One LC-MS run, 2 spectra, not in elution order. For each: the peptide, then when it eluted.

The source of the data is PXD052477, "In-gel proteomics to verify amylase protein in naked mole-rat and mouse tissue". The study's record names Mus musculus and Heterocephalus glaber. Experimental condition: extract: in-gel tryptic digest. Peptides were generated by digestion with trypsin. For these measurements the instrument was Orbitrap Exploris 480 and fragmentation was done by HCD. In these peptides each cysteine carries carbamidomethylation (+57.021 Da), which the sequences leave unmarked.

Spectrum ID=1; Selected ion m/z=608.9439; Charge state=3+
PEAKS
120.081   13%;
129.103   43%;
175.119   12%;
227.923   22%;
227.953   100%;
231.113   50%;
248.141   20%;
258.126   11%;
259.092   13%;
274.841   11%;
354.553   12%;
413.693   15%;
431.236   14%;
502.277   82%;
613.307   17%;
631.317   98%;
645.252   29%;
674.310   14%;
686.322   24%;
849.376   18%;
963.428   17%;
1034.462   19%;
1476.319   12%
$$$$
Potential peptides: {"QFEEEKANW[+31.9898]EAQQR": 0.90}
Fragment assignments:
m/z 120.08: immonium F
m/z 175.12: y(1)
m/z 248.14: a(2)
m/z 258.13: b(2)-H2O
m/z 259.09: EE internal
m/z 431.24: y(3)
m/z 502.28: y(4)
m/z 613.31: y(5)-H2O
m/z 631.32: y(5)
m/z 645.25: b(5)-H2O
m/z 849.38: y(6)
m/z 963.43: y(7)
m/z 1034.46: y(8)
Eluted at 18.8 min

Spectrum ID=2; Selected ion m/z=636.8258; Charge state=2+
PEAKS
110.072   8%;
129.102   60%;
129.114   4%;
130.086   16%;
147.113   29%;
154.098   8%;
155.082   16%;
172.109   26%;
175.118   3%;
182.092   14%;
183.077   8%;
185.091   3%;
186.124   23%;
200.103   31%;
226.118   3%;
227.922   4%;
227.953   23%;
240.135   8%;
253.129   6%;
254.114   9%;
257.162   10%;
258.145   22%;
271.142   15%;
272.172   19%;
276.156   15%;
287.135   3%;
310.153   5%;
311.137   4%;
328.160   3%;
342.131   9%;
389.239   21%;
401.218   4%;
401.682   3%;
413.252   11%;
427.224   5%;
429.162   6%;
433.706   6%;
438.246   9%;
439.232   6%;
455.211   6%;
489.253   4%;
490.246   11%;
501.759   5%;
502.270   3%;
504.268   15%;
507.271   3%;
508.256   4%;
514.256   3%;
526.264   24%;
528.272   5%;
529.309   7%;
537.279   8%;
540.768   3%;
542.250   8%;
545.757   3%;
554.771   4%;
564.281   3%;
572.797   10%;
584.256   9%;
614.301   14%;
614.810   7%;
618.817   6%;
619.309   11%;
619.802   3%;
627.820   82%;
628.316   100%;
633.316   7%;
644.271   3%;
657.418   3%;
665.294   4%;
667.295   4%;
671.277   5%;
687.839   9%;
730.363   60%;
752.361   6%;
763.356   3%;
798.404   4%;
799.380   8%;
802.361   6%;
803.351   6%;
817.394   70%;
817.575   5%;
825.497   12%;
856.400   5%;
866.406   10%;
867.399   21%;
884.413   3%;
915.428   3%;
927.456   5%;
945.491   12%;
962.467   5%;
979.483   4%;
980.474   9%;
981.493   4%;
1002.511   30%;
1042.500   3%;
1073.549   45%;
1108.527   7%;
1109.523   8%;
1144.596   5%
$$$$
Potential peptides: {"QAAGKSPEDLEK": 0.99}
Fragment assignments:
m/z 129.10: y(1)-H2O
m/z 130.09: y(1)-NH3
m/z 147.11: y(1)
m/z 172.11: a(2)
m/z 182.09: b(2)-H2O
m/z 183.08: b(2)-NH3
m/z 185.09: SP internal
m/z 186.12: GK internal
m/z 200.10: b(2)
m/z 253.13: b(3)-H2O
m/z 254.11: b(3)-NH3
m/z 257.16: AGK internal
m/z 258.15: y(2)-H2O
m/z 271.14: b(3)
m/z 276.16: y(2)
m/z 310.15: b(4)-H2O
m/z 311.14: b(4)-NH3
m/z 328.16: b(4)
m/z 342.13: PED internal
m/z 389.24: y(3)
m/z 429.16: SPED internal
m/z 433.71: b(9)-H2O++
m/z 438.25: b(5)-H2O
m/z 439.23: b(5)-NH3
m/z 455.21: PEDL internal
m/z 490.25: b(10)-H2O++
m/z 501.76: y(9)++
m/z 504.27: y(4)
m/z 526.26: b(6)-NH3
m/z 528.27: y(10)-H2O++
m/z 537.28: y(10)++
m/z 554.77: b(11)-H2O++
m/z 564.28: y(11)-NH3++
m/z 572.80: y(11)++
m/z 584.26: PEDLE internal
m/z 627.82: parent-H2O++
m/z 628.32: parent-NH3++
m/z 633.32: y(5)
m/z 730.36: y(6)
m/z 752.36: b(8)-NH3
m/z 799.38: y(7)-H2O
m/z 817.39: y(7)
m/z 866.41: b(9)-H2O
m/z 884.41: b(9)
m/z 945.49: y(8)
m/z 979.48: b(10)-H2O
m/z 980.47: b(10)-NH3
m/z 1002.51: y(9)
m/z 1073.55: y(10)
m/z 1108.53: b(11)-H2O
m/z 1109.52: b(11)-NH3
m/z 1144.60: y(11)
Eluted at 23.2 min